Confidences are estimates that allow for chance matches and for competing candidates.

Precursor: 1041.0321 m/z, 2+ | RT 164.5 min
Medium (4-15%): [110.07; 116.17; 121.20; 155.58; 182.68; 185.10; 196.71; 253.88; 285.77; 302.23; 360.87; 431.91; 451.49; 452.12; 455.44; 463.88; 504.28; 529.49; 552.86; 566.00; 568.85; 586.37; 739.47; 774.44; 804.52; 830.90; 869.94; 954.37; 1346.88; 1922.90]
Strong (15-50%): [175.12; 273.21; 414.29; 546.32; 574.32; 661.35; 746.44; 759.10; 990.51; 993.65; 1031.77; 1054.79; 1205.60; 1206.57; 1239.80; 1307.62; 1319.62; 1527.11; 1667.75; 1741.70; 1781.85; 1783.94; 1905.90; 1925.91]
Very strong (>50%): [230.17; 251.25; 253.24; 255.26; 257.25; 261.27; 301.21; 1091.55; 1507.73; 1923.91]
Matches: {"(tmt)-ALC(cam)SITDNTMLQSIER": 0.99}
Modifications: a TMT 6/10/11-plex tag on the N-terminus and carbamidomethylation on C3 | Formula: C83[13C]4H150N23[15N]O30S2 | Mass error: +0.0 ppm | Explained intensity: 41% | Precursor neutral mass: 2080.050 Da | Order taken from the database: N8-T9, M10-Q12, S13-E15
Fragment matches:
175.12 → y1
230.17 → cleaved tag
273.21 → a1
301.21 → b1
414.29 → b2
504.28 → y4
546.32 → a3
574.32 → b3
661.35 → b4
746.44 → a5
774.44 → b5
990.51 → b7
1091.55 → y9
1205.60 → b9
1206.57 → y10
1307.62 → y11
1319.62 → b10-NH3
1507.73 → y13
1667.75 → y14

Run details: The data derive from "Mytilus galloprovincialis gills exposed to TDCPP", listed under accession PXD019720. The sample under study is from Mytilus galloprovincialis. Digested with trypsin. Measured on LTQ Orbitrap Elite.